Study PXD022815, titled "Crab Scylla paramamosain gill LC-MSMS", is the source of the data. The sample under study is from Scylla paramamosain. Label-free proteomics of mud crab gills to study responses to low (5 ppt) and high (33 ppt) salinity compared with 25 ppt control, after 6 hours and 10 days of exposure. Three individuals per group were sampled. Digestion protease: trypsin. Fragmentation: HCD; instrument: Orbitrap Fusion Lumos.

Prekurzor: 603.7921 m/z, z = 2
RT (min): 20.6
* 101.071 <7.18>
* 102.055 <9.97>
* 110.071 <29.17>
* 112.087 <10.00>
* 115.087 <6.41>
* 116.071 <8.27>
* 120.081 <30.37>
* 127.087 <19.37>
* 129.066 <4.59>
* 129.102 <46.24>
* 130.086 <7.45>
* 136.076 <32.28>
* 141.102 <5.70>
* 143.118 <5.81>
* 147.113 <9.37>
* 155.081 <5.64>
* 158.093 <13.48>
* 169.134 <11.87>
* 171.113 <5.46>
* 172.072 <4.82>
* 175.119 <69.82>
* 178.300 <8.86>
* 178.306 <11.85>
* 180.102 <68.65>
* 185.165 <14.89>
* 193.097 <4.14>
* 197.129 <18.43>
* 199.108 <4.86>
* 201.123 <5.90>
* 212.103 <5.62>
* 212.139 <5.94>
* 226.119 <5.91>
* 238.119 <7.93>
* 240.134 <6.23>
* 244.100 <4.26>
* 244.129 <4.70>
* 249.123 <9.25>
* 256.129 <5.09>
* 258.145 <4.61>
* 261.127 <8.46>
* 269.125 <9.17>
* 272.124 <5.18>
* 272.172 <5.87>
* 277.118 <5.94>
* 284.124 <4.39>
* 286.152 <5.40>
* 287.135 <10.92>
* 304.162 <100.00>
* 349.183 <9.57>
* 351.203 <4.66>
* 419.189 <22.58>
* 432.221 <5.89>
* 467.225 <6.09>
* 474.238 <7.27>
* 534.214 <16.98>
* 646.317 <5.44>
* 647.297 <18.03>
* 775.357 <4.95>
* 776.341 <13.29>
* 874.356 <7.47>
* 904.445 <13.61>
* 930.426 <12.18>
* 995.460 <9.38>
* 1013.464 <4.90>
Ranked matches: {"FEEQQIGAER": "probable"}
PTMs: none
Molecular formula: C51H79N15O19
Monoisotopic mass: 1205.5677 Da
Cleavages seen: 5 of 9
Organism: Scylla paramamosain
Neutral mass: 1205.570 Da
Stretches of unproven order: F1-E2, E3-Q4, Q5-I6, G7-A8
Explained peaks:
304.162,y2
175.119,y1
120.081,immonium F
534.214,b4
158.093,y1-NH3
287.135,y2-NH3
112.087,immonium R-NH3
102.055,immonium E
249.123,a2
101.071,immonium Q
277.118,b2
432.221,y4
286.152,y2-H2O
775.357,b6